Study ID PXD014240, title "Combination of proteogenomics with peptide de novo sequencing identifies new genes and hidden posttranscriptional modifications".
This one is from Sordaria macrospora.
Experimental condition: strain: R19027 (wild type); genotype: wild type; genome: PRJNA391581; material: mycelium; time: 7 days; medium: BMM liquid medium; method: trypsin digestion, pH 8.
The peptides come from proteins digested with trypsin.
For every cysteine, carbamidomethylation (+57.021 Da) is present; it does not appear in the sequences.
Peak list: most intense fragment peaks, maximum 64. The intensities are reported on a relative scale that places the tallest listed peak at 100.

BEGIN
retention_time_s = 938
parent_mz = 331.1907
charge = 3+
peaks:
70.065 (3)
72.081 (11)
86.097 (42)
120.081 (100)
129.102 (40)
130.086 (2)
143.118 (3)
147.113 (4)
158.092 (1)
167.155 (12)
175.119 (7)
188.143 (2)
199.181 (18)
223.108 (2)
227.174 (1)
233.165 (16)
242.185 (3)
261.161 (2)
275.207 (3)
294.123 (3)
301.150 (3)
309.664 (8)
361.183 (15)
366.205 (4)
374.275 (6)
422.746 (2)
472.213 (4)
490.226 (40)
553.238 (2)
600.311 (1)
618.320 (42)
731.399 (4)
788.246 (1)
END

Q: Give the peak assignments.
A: y1 175.119, y3 361.183, y4 490.226, y5 618.320, y5++ 309.664, y6 731.399, y6++ 366.205, y7++ 422.746, b2 261.161, y1-NH3 158.092, y4-H2O 472.213, y5-H2O 600.311, y5-NH3++ 301.150, a2 233.165, internal-LI-CO 199.181, internal-LI 227.174, internal-IK 242.185, immonium L/I 86.097, immonium F 120.081

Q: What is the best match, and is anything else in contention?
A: FLIKEGER
Confidence in the match: secure, 99%

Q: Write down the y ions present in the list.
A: y1, y3, y4, y5, y6 and y7.

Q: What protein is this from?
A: ubiquitinyl hydrolase 1 (SMACR_02643, A0A8S9A397), residues 1079 to 1086.